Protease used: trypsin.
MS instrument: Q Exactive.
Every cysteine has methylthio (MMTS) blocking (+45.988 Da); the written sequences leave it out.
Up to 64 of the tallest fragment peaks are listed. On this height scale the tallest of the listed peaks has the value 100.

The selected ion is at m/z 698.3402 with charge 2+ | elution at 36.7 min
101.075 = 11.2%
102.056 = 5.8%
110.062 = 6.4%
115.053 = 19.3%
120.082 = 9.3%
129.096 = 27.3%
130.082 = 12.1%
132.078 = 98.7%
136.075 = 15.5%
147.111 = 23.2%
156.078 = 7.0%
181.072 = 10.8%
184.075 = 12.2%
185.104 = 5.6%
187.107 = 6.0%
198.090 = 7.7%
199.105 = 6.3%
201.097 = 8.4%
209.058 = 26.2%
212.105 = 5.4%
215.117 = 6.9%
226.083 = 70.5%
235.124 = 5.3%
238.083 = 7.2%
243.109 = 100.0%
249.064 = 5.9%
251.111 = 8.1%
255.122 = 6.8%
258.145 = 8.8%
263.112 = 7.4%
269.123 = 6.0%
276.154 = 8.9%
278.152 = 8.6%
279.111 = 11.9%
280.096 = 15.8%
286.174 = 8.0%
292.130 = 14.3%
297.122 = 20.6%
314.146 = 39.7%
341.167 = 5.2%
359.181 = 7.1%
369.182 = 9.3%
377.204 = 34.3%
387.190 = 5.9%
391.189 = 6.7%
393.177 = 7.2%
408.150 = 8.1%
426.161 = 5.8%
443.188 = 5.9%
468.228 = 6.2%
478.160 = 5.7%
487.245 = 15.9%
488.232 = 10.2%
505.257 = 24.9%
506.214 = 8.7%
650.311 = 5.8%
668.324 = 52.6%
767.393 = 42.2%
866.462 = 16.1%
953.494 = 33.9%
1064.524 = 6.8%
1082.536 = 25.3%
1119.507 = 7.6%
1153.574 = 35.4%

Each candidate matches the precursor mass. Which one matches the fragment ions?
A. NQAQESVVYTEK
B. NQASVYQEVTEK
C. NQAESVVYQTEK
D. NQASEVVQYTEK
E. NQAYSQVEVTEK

C. Matched b and y ions by option: 7 for A, 7 for B, 13 for C, 10 for D and 7 for E.

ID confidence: near certain
Ions assigned: imm E 102.056, imm Y 136.075, y1+ 147.111, int(SV) 187.107, a2+ 215.117, b2-NH3+ 226.083, b2+ 243.109, y2-H2O+ 258.145, y2+ 276.154, int(SVV) 286.174, int(YQ) 292.130, b3-NH3+ 297.122, b3+ 314.146, y3+ 377.204, int(AESV) 387.190, int(YQT) 393.177, b4-NH3+ 426.161, b4+ 443.188, y4-NH3+ 488.232, y4+ 505.257, y5-H2O+ 650.311, y5+ 668.324, y6+ 767.393, y7+ 866.462, y8+ 953.494, y9-H2O+ 1064.524, y9+ 1082.536, y10+ 1153.574